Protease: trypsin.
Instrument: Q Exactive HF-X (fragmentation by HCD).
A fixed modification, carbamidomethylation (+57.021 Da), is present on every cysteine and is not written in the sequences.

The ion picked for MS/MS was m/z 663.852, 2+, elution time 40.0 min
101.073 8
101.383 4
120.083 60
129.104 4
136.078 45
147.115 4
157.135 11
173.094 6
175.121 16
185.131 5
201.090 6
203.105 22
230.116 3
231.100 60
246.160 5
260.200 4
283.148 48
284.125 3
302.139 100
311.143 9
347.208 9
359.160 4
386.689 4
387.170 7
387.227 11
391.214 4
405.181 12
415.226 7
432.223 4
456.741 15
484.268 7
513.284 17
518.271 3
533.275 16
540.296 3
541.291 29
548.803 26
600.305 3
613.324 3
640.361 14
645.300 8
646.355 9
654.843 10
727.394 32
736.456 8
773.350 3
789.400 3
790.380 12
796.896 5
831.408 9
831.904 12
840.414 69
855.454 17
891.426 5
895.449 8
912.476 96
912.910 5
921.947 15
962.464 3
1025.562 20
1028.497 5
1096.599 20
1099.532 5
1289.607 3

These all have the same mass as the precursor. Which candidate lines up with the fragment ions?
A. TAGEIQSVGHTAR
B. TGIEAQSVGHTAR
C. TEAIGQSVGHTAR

Candidate C. Matched b and y ions stand at 13 for A, 10 for B and 19 for C.

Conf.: 99%
Fragment matches:
  302.139 b3+
  912.476 y9+
  231.100 b2+
  727.394 y7+
  541.291 y5+
  548.803 y11++
  203.105 a2+
  1025.562 y10+
  1096.599 y11+
  855.454 y8+
  513.284 y10++
  175.121 y1+
  456.741 y9++
  640.361 y6+
  387.227 a4+
  157.135 int. AI-CO
  654.843 parent-H2O++
  347.208 y3+
  895.449 y9-NH3+
  101.073 imm. Q
  415.226 b4+
  484.268 y4+
  201.090 int. EA
  173.094 int. TA
  185.131 int. AI
  246.160 y2+
  284.125 b3-H2O+
  600.305 b6+
  540.296 y11-NH3++
  613.324 y12++